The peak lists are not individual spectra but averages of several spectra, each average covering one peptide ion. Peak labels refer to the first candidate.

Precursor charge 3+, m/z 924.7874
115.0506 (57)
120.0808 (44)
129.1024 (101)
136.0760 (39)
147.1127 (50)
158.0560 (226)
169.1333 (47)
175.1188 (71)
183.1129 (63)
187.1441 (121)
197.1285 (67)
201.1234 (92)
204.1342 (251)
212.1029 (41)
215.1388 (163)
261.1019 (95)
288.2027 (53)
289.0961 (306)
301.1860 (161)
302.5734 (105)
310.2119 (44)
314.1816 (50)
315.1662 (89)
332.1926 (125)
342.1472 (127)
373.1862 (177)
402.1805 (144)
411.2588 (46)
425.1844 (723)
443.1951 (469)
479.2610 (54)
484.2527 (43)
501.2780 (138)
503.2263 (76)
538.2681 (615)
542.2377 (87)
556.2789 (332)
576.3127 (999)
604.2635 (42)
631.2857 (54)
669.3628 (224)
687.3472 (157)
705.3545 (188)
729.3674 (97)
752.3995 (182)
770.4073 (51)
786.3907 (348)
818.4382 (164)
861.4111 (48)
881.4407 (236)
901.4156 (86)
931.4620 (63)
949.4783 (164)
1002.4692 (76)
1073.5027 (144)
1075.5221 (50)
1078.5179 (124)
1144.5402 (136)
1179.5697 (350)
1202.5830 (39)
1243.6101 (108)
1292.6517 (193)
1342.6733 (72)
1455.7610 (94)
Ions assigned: 158.0560 is b1; 175.1188 is y1; 261.1019 is a2; 289.0961 is b2; 402.1805 is b3; 484.2527 is y4-NH3; 501.2780 is y4; 503.2263 is b4; 542.2377 is b5-H2O; 631.2857 is b6; 729.3674 is y6; 786.3907 is y7; 901.4156 is y8; 1002.4692 is y9; 1073.5027 is y10; 1144.5402 is y11; 1243.6101 is y12; 1342.6733 is y13; 1455.7610 is y14
Putative peptide: [+43.0058]-NMITGAAQMDGAILVVAATDGPMPQTR - 99%
Molecular formula: C115H194N34O39S3
Explained intensity: 24%
Backbone bonds with an ion: 16 of 26
Order not fixed by the main ion series: G5-A6, A7-I13, P22-M23, P24-T26

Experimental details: The sample originates from Escherichia coli. Spectra were acquired by HCD fragmentation.